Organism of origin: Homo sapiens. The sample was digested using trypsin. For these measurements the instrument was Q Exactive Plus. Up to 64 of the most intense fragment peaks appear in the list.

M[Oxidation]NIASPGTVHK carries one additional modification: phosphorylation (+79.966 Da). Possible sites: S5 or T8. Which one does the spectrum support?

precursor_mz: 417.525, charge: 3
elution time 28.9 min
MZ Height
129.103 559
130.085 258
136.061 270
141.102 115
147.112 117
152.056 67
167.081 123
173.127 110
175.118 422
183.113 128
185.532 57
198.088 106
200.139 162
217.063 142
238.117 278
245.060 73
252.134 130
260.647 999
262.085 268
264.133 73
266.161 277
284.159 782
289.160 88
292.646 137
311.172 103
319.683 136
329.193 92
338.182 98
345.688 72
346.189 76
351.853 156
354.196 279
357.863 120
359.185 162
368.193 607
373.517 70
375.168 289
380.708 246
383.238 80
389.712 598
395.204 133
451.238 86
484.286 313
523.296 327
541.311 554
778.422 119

S5 bears the modification, and the peptide is M[Oxidation]NIAS[Phospho]PGTVHK. The ion evidence from y6^2 at 319.683, y4 at 484.286 and y5 at 541.311 matches a modified S5 and not a modification on T8.

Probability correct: 0.99
Peak annotations: y1-H2O (129.103); y1-NH3 (130.085); y1 (147.112); b2-CH4SO (198.088); b2-NH3 (245.060); b2 (262.085); y2-H2O (266.161); y6-NH3^2 (311.172); y6^2 (319.683); int. TVH (338.182); y7-H3PO4^2 (354.196); b3 (375.168); y3 (383.238); y8-H3PO4^2 (389.712); int. GTVH (395.204); y4 (484.286); y5-H2O (523.296); y5 (541.311); y8-H3PO4 (778.422)